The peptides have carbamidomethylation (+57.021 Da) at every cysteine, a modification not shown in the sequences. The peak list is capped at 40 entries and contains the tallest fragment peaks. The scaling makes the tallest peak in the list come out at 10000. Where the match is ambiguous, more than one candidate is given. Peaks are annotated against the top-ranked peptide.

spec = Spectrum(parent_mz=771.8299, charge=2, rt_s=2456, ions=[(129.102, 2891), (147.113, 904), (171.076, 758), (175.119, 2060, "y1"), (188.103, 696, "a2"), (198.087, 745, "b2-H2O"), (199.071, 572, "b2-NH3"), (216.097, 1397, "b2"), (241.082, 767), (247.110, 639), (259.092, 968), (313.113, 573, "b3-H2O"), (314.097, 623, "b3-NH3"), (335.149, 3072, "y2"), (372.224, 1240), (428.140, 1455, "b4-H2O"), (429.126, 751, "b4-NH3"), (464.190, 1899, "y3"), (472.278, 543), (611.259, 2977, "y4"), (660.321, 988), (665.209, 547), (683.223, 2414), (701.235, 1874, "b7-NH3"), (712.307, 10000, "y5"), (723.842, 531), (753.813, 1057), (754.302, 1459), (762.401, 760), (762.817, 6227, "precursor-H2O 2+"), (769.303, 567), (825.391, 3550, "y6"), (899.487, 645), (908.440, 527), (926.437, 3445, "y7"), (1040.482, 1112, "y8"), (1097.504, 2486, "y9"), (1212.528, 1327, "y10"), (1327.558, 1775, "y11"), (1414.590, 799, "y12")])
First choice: QSDDGNTITFECR 0.99
Elemental formula: C61H95N19O26S
Precursor error: +2.3 ppm
Explained intensity: 73%
Precursor neutral mass: 1541.645 Da
Residues whose order the peaks leave open: none

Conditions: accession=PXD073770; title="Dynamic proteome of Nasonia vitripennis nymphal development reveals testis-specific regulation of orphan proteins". Sample: Nasonia vitripennis. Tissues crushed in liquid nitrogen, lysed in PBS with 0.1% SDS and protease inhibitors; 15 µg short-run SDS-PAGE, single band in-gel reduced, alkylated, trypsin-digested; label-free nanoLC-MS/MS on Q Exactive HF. The protease used was trypsin. The instrument was Q Exactive HF.